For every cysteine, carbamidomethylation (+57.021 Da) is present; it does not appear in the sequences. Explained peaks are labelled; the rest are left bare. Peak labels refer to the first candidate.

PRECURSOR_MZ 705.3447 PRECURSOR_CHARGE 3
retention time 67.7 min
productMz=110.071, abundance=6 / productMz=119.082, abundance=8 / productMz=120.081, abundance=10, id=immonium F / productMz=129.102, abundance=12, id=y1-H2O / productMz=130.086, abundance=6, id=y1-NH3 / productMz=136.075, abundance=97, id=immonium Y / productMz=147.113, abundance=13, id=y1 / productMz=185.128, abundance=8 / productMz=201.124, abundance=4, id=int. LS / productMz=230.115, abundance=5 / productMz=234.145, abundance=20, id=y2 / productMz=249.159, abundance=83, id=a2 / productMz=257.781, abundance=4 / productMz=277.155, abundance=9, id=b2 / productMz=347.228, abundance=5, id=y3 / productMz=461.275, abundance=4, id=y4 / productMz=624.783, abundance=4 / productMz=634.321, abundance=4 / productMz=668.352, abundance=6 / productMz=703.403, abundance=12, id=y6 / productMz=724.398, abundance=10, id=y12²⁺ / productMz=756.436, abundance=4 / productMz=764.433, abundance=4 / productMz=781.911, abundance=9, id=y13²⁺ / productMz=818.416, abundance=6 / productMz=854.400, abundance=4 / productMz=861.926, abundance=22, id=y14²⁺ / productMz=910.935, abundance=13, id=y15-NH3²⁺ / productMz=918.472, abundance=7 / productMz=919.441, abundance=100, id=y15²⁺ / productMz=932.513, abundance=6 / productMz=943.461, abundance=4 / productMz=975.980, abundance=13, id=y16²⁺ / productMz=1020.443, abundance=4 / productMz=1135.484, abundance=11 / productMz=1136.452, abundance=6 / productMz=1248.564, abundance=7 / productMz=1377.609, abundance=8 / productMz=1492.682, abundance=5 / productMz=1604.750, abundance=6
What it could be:
- YIDCDLNRVFDLENLSK | very high
Calculated monoisotopic mass: 2113.0150 Da; Precursor mass error: -1.3 ppm; Intensity explained: 78%; Species: Mus musculus; Measured neutral mass: 2113.012 Da

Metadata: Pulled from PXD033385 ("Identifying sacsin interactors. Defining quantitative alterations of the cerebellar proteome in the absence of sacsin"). Species in the dataset: Homo sapiens and Mus musculus. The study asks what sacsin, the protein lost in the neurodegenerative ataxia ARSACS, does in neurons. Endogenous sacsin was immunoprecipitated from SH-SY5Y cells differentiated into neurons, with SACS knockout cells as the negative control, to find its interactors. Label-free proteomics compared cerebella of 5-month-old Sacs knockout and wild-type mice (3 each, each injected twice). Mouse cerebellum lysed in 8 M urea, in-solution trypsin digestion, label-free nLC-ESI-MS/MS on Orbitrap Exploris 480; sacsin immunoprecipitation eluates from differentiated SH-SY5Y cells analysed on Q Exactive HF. Sample details: strain: C57BL/6; material: cerebellum; genotype: wild type; extract: whole tissue lysate (8 M urea); method: Orbitrap Exploris 480. The digesting enzyme was trypsin. MS/MS fragmentation: HCD.